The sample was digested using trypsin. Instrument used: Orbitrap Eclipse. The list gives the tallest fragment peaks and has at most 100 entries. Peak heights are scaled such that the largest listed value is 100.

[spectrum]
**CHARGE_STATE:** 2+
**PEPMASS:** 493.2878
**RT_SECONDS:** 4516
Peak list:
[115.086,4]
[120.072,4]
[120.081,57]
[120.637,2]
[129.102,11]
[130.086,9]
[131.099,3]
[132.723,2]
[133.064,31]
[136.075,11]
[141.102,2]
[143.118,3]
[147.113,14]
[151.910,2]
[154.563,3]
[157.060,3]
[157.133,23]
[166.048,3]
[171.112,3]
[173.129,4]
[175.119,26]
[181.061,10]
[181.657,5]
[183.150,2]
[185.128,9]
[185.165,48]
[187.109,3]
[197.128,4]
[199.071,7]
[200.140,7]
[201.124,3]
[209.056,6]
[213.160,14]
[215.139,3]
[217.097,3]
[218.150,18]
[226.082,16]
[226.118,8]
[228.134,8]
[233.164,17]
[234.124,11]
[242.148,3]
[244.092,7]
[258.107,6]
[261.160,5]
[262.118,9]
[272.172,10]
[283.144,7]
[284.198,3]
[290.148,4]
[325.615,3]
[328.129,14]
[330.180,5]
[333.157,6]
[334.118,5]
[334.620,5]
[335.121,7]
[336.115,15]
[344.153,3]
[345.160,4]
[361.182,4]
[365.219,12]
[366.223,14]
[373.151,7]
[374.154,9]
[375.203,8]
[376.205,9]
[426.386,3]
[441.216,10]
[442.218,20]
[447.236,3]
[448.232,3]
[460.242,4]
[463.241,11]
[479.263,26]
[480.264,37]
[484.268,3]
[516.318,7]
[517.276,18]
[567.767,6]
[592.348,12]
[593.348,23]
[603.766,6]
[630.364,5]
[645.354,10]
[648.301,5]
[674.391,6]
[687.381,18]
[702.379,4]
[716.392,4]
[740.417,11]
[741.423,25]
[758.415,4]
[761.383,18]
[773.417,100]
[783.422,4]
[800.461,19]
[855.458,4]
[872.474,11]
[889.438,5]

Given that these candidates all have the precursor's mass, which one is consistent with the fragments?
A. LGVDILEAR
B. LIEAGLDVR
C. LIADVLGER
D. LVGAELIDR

D, that is, LVGAELIDR.

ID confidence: almost certain
Annotation: 773.417 = y7 | 185.165 = a2 | 175.119 = y1 | 213.160 = b2 | 872.474 = y8 | 645.354 = y5 | 228.134 = internal VGA | 516.318 = y4 | 258.107 = internal GAE | 290.148 = y2 | 855.458 = y8-NH3 | 716.392 = y6
Further peaks fit a co-eluting peptide: AILGIGVGER, 2+, precursor 492.80. Ions: 185.128 = b2 | 361.182 = y3 | 517.276 = y5 | 687.381 = y7 | 800.461 = y8